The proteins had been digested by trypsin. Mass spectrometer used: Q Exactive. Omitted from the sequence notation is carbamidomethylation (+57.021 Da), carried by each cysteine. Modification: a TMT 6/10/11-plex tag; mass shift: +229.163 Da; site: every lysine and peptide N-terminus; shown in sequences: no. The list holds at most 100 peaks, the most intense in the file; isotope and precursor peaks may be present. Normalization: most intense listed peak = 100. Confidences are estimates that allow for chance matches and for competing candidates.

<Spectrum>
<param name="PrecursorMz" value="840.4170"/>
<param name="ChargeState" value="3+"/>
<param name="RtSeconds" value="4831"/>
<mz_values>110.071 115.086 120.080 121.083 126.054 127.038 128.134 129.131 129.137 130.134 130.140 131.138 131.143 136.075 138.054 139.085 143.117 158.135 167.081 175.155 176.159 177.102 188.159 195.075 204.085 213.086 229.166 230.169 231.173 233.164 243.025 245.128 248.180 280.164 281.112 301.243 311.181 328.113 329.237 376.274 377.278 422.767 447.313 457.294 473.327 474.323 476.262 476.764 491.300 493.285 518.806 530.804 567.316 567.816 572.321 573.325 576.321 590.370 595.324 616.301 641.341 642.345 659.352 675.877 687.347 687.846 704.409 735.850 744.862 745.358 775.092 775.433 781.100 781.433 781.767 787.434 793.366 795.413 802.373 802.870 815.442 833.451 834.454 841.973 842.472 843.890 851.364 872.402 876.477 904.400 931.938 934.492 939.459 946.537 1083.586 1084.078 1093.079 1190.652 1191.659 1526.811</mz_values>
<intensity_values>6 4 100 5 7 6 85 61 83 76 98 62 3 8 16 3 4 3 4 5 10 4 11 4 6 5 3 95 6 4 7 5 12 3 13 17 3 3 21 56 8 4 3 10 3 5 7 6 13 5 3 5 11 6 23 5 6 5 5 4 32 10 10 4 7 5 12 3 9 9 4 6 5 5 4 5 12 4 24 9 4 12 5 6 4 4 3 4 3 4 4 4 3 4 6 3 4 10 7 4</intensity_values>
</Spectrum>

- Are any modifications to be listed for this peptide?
  Yes, it is modified: phosphorylation on S4 and phosphorylation on S9.

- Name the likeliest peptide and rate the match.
  VQDS[Phospho]PGRLS[Phospho]PFIENVDK
ID confidence: almost certain

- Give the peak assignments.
  imm(F) at 120.08; reporter at 130.14; cleaved tag at 230.17; reporter at 128.13; reporter at 129.14; reporter at 130.13; reporter at 131.14; reporter at 129.13; y1 at 376.27; b4-H3PO4 at 641.34; b3 at 572.32; b1 at 329.24; a1 at 301.24; y2 at 491.30; y5 at 833.45; y4 at 704.41; b2 at 457.29; b4-H3PO4 13C at 642.35; y8 at 1190.65; y1 13C at 377.28; y8 13C at 1191.66; b7-H3PO4²⁺ at 476.26; b7-H3PO4²⁺ 13C at 476.76; cleaved tag 13C at 231.17; y5 13C at 834.45; b3 13C at 573.33; y3 at 590.37; PF internal at 245.13; imm(F) 13C at 121.08; y6 at 946.54; b12²⁺ at 843.89; b6-H3PO4 at 795.41; b9-H3PO4²⁺ at 616.30; y5-H2O at 815.44; reporter at 131.14; PGR internal at 311.18

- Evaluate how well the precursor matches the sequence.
  The calculated value is m/z 840.4165, and the resulting error is +0.6 ppm.